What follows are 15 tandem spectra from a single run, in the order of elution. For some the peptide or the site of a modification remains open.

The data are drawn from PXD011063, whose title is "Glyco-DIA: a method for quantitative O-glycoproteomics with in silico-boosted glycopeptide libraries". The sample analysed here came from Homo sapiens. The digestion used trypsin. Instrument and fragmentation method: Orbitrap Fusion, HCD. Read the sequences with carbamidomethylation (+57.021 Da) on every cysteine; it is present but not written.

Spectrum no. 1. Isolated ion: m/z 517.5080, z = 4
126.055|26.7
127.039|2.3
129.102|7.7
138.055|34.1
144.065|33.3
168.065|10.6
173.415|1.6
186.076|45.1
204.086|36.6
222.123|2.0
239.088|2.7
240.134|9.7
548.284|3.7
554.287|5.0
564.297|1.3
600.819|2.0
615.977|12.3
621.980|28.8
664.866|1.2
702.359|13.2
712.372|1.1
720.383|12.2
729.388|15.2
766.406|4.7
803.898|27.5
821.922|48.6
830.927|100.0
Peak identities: no assignments
Putative peptide: none found

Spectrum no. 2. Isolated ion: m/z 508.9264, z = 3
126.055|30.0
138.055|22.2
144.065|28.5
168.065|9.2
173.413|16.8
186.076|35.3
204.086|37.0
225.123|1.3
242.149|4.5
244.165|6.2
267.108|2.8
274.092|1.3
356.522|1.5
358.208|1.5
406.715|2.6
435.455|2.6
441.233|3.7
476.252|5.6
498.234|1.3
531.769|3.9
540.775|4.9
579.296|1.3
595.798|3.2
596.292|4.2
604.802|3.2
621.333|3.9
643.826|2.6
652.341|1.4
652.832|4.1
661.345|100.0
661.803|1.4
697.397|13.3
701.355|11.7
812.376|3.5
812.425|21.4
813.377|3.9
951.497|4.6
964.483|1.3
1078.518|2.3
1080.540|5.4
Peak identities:
ion	m/z
y2	244.165
y3	358.208
y6	701.355
y8	951.497
y8++	476.252
y9	1080.540
y9++	540.775
y10++	604.802
b2	242.149
b5	621.333
b8	964.483
b9	1078.518
y9-H2O++	531.769
y10-H2O++	595.798
y10-NH3++	596.292
b2-NH3	225.123
HexNAc fragment	138.055
HexNAc fragment	144.065
HexNAc-2H2O	168.065
HexNAc-H2O	186.076
HexNAc	204.086
Y0+++	441.233
Y0++	661.345
internal EH	267.108
Putative peptide: IQEHIT(O-HexNAc1)NQNPK
P(correct): 90%

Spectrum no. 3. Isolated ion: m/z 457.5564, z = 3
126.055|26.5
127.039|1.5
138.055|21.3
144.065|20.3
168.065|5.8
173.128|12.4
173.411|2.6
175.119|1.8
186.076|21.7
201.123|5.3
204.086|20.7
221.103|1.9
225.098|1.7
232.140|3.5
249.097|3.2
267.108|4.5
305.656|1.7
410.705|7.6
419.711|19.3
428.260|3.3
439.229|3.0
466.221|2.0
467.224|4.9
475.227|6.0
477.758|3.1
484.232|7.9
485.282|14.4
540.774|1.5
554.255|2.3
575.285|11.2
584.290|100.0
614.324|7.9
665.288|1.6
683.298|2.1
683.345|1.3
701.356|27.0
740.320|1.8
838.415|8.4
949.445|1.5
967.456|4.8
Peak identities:
ion	m/z
y1	175.119
y2	232.140
y4	428.260
y5	485.282
y6	614.324
y7	701.356
y8	838.415
y8++	419.711
y9	967.456
y9++	484.232
y10++	540.774
b2	201.123
b4	467.224
b5	554.255
b6	683.298
b7	740.320
y7-H2O	683.345
y8-H2O++	410.705
y9-H2O	949.445
y9-H2O++	475.227
b6-H2O	665.288
a2	173.128
a4	439.229
HexNAc fragment	138.055
HexNAc fragment	144.065
HexNAc-2H2O	168.065
HexNAc-H2O	186.076
HexNAc	204.086
Y0++	584.290
internal HS	225.098
internal EH-H2O	249.097
internal EH	267.108
Putative peptide: SLEHSEGPVGR plus O-linked sugar of composition HexNAc1 (+203.079 Da), site not determined
P(correct): 90%

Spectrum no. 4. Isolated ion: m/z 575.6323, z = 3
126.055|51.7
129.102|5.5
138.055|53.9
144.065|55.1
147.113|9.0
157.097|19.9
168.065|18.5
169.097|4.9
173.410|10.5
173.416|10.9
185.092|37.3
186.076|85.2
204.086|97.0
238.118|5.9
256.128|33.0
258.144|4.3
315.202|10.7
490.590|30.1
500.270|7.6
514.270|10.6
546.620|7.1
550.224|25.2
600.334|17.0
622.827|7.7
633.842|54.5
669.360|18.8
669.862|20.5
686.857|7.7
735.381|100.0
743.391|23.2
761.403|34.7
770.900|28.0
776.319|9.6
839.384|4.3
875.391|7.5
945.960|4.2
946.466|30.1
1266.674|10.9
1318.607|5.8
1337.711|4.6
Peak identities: no assignments
Putative peptide: no reliable match

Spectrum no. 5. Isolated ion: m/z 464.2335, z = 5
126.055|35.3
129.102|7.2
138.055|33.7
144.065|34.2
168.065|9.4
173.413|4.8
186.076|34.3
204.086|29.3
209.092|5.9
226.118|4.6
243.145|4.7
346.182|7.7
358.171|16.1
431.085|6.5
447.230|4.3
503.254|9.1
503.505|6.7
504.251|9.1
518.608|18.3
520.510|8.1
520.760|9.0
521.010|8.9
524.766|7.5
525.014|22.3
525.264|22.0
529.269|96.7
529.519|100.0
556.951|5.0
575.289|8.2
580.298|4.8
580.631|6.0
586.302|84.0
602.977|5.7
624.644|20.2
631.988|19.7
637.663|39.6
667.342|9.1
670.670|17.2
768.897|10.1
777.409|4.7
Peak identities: no assignments
Putative peptide: unidentified

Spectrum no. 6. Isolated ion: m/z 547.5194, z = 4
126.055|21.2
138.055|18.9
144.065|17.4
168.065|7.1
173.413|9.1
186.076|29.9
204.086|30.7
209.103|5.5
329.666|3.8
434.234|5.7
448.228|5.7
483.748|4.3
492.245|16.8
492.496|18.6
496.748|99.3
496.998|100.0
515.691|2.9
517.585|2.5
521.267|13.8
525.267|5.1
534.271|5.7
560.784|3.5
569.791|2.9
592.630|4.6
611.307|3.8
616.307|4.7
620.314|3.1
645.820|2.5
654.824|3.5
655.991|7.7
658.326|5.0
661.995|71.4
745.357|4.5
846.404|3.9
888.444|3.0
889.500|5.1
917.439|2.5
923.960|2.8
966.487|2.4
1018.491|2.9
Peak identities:
ion	m/z
y4	434.234
y5	521.267
y6	658.326
y6++	329.666
y7	745.357
y8	846.404
y9	917.439
y10	1018.491
y17++	888.444
y17+++	592.630
y18++	923.960
y18+++	616.307
b2	209.103
b8++	448.228
b9	966.487
b9++	483.748
b10++	534.271
b11++	569.791
b12++	620.314
b15+++	517.585
b10-H2O++	525.267
b11-H2O++	560.784
b12-H2O++	611.307
b13-H2O++	654.824
HexNAc fragment	138.055
HexNAc fragment	144.065
HexNAc-2H2O	168.065
HexNAc-H2O	186.076
HexNAc	204.086
Y0++++	496.748
Y0+++	661.995
Y0++++ iso1	496.998
Putative peptide: HAFRPTNAATATSHSTASR + O-linked sugar of composition HexNAc1 (+203.079 Da) (site open)
P(correct): 90%

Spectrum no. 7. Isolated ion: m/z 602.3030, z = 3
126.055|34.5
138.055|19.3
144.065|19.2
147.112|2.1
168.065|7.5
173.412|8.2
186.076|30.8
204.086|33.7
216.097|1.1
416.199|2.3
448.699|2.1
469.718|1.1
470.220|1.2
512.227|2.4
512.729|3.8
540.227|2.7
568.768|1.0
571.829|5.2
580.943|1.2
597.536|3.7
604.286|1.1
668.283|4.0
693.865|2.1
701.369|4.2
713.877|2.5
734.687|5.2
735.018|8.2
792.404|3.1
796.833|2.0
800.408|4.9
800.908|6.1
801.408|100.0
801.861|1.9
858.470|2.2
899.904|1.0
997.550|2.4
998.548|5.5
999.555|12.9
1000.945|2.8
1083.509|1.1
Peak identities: no assignments
Putative peptide: unassigned

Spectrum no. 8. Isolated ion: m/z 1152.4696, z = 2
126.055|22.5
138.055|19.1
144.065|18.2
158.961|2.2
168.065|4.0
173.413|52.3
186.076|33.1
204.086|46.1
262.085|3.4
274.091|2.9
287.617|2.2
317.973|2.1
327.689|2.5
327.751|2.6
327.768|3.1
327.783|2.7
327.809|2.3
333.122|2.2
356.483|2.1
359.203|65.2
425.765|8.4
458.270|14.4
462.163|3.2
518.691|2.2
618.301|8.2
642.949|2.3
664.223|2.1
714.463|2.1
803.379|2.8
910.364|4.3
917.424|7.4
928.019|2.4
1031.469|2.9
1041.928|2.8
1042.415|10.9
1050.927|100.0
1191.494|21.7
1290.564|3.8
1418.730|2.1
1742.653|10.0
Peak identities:
ion	m/z
y3	359.203
y4	458.270
y5	618.301
y7	803.379
y8	917.424
y9	1031.469
y10	1191.494
y11	1290.564
b2	262.085
b3	333.122
b4	462.163
b6	664.223
b8	910.364
b15	1742.653
HexNAc fragment	138.055
HexNAc fragment	144.065
HexNAc-2H2O	168.065
HexNAc-H2O	186.076
HexNAc	204.086
Y0++	1050.927
Putative peptide: TCAESDFVCNNGQCVPSR + O-linked sugar of composition HexNAc1 (+203.079 Da) (site open)
P(correct): 90%

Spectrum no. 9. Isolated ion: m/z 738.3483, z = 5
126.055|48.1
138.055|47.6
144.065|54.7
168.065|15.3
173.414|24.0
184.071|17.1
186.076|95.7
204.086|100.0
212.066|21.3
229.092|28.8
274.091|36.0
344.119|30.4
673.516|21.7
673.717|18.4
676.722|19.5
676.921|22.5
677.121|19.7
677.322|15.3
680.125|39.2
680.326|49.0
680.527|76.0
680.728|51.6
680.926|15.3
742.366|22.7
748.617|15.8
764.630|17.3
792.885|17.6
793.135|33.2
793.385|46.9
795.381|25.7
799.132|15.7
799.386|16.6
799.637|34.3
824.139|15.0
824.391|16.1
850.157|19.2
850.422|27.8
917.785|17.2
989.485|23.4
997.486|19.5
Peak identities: no assignments
Putative peptide: unknown

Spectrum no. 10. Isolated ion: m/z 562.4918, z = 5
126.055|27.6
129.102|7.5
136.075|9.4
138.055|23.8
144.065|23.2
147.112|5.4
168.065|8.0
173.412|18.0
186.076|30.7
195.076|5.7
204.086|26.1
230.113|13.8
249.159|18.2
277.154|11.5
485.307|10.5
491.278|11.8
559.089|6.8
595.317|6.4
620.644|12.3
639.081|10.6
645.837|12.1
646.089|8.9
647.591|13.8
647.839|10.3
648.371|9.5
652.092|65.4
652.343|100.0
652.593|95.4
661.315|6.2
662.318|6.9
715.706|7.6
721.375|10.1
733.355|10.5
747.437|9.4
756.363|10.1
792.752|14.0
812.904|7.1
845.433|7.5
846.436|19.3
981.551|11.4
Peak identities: no assignments
Putative peptide: unassigned

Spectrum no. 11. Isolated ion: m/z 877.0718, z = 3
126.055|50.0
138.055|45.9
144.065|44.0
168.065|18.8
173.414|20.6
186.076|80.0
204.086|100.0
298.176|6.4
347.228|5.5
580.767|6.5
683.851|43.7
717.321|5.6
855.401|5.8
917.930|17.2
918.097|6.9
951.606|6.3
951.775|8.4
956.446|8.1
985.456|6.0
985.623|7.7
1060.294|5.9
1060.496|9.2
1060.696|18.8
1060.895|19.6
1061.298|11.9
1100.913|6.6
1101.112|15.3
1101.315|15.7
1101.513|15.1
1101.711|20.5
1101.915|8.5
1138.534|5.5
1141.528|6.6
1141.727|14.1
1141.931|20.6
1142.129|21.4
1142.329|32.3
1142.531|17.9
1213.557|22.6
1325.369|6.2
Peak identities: no assignments
Putative peptide: no reliable match

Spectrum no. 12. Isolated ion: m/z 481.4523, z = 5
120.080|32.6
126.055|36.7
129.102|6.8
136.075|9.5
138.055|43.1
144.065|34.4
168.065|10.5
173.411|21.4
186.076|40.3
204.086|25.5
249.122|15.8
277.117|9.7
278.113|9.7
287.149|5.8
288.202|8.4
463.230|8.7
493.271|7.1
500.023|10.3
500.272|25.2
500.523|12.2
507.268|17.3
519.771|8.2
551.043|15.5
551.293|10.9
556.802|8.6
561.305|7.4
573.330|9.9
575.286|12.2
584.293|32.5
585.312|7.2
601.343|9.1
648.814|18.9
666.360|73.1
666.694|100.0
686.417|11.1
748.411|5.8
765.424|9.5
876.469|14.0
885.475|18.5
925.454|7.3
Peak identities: no assignments
Putative peptide: not identified

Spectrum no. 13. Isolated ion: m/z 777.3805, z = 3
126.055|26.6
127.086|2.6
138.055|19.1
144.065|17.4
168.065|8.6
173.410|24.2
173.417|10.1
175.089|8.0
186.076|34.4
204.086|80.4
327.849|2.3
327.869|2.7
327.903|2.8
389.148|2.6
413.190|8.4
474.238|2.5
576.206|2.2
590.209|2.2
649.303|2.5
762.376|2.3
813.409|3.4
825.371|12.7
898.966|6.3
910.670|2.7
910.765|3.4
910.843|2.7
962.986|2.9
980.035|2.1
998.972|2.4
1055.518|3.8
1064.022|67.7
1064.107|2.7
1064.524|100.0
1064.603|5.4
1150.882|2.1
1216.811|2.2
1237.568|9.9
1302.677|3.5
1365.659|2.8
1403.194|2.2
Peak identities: no assignments
Putative peptide: unidentified

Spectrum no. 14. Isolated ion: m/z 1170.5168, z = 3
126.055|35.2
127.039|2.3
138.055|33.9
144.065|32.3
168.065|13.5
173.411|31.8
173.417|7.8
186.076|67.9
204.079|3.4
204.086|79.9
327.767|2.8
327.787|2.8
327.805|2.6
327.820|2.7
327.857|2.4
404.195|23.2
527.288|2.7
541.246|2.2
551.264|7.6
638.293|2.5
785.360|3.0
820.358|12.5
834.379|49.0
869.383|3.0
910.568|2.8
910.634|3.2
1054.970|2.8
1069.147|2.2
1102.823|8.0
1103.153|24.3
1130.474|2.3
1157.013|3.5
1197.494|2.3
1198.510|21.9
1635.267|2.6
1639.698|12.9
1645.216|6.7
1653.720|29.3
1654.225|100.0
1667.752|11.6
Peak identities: no assignments
Putative peptide: unassigned

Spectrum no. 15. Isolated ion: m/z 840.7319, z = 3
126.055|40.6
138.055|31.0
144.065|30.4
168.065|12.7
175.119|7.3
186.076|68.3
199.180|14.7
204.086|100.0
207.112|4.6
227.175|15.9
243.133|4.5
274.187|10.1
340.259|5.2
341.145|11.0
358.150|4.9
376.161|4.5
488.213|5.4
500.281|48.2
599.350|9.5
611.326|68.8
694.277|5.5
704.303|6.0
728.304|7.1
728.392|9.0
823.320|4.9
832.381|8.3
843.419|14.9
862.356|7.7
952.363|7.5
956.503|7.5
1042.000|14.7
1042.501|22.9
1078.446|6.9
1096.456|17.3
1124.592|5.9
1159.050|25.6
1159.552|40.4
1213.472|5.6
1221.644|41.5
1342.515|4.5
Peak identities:
ion	m/z
y1	175.119
y2	274.187
y4	500.281
y5	599.350
y6	728.392
y7	843.419
y8	956.503
y10	1124.592
y11	1221.644
y11++	611.326
y19++	1042.000
b10	1096.456
b6-H2O	704.303
b10-H2O	1078.446
a2	207.112
HexNAc fragment	138.055
HexNAc fragment	144.065
HexNAc-2H2O	168.065
HexNAc-H2O	186.076
HexNAc	204.086
Y0++	1159.050
internal PDQ	341.145
internal FPDQ	488.213
y19++ iso1	1042.501
Y0++ iso1	1159.552
Putative peptide: SFPDQFSTGEPPALDEVPEVR with O-linked sugar of composition HexNAc1 (+203.079 Da) (unlocalised)
P(correct): 90%